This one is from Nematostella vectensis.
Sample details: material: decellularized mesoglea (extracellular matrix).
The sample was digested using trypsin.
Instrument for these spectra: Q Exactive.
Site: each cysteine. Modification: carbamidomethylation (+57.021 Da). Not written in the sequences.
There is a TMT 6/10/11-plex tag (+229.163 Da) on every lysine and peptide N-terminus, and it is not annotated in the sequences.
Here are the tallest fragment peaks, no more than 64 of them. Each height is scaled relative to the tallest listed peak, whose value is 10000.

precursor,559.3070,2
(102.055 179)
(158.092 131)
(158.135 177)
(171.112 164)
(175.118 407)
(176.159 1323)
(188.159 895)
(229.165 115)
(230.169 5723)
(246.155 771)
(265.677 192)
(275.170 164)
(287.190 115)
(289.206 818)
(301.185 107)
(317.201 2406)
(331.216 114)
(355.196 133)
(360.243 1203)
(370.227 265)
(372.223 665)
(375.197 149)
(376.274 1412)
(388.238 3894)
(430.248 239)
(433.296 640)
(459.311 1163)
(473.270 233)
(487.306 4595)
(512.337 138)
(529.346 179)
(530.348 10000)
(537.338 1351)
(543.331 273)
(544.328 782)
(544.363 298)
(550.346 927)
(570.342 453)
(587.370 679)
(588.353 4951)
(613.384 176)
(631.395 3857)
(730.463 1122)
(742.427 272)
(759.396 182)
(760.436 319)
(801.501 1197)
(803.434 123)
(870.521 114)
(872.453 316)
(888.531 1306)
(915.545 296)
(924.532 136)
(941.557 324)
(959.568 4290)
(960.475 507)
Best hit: EAIAEEAR
Certainty: 0.90
Modified residues: only the fixed ones | Formula: C44[13C]4H81N12[15N]O17 | Explained intensity: 13% | Bonds covered: 6 of 7 | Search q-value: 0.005 | Protein match: Band 7 domain-containing protein (NEMVEDRAFT_v1g160746, A7RMZ4) | Protein positions: 193-200 | Observed mass: 1116.599 Da | Residues the ladder does not order: A4-E5
Assignments: cleaved tag 230.17 | y2 246.16 | y1 175.12 | b6 872.45 | b3 543.33 | b2 430.25 | y7 759.40 | imm E 102.06 | y3 375.20 | y1-17 158.09 | a1 331.22